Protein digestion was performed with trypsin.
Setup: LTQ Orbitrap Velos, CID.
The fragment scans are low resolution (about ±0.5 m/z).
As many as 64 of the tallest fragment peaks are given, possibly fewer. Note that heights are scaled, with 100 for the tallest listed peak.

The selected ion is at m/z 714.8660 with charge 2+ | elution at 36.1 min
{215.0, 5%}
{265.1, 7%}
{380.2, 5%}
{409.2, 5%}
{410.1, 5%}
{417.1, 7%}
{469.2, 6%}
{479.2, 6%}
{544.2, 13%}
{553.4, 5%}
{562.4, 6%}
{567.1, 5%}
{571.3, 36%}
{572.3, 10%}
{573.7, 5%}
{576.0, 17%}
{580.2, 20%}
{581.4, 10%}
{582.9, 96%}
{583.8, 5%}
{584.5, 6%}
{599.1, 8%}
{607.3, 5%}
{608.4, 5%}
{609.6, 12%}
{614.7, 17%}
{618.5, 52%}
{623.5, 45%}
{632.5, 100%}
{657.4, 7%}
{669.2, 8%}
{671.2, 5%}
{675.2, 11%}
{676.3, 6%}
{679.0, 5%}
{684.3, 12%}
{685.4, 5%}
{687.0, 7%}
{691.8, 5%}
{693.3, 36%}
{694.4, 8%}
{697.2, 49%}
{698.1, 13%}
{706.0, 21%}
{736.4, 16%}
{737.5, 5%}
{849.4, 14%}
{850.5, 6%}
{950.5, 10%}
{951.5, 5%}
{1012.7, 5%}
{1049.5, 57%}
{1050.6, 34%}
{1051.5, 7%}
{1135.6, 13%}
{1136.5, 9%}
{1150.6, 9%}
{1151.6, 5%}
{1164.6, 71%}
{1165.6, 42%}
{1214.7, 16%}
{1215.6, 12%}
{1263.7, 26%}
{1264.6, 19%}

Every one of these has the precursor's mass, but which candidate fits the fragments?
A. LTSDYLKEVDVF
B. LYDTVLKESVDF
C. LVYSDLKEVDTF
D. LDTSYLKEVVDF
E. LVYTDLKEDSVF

Candidate A. Totals of matched b and y ions: 19 for A, 6 for B, 6 for C, 13 for D and 7 for E.

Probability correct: 0.99
What each peak is: y2 = 265.1; y3 = 380.2; y4 = 479.2; y5 = 608.4; y6 = 736.4; y7 = 849.4; y10 = 1214.7; b2 = 215.0; b4 = 417.1; b5 = 580.2; b6 = 693.3; b8 = 950.5; b9 = 1049.5; b10 = 1164.6; b10^2 = 582.9; b11 = 1263.7; b11^2 = 632.5; b5-H2O = 562.4; parent-H2O^2 = 706.0; b6 M+1 = 694.4; y6 M+1 = 737.5; y7 M+1 = 850.5; b8 M+1 = 951.5; b9 M+1 = 1050.6; b10 M+1 = 1165.6; y10 M+1 = 1215.6; b11 M+1 = 1264.6